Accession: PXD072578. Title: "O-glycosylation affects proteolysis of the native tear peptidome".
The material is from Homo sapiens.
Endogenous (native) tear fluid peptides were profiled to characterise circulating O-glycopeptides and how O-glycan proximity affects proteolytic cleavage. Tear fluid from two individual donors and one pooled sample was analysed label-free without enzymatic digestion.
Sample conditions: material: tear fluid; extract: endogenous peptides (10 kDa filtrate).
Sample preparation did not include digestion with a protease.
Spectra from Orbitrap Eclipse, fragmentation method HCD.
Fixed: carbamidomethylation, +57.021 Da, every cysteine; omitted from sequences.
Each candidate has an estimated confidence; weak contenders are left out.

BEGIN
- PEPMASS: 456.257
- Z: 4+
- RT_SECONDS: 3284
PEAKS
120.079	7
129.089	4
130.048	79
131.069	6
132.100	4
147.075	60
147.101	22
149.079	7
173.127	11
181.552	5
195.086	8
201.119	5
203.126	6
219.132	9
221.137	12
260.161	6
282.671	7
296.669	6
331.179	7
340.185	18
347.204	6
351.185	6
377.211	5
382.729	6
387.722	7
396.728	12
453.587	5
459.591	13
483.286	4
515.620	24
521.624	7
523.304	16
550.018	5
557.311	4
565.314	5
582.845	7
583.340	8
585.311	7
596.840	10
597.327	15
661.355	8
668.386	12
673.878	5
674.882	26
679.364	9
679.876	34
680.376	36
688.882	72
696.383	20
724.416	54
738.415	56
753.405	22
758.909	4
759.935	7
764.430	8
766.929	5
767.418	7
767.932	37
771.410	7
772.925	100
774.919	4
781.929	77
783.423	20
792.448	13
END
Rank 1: GHRQLSLPRFPSVSLQ
Certainty: 0.99
Modified residues: none
Theoretical neutral mass: 1821.0009 Da
Share of listed intensity explained: 61%
Cleavages seen: 11 of 15
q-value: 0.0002
From protein: Proline-rich protein 4 (PRR4, Q16378)
Residues: 98-113
Species: Homo sapiens
Order not shown by the fragments: G1-H2, Q4-L5, P8-R9, P11-S12
Peak annotations:
147.075 → y1
260.161 → y2
195.086 → b2
351.185 → b3
296.669 → b5++
679.364 → b6
340.185 → b6++
792.448 → b7
396.728 → b7++
523.304 → b9++
596.840 → b10++
688.882 → b12++
459.591 → b12+++
738.415 → b13++
781.929 → b14++
521.624 → b14+++
130.048 → y1-NH3
661.355 → b6-H2O
331.179 → b6-H2O++
387.722 → b7-H2O++
679.876 → b12-H2O++
680.376 → b12-NH3++
772.925 → b14-H2O++
585.311 → PRFPS internal
120.079 → imm(F)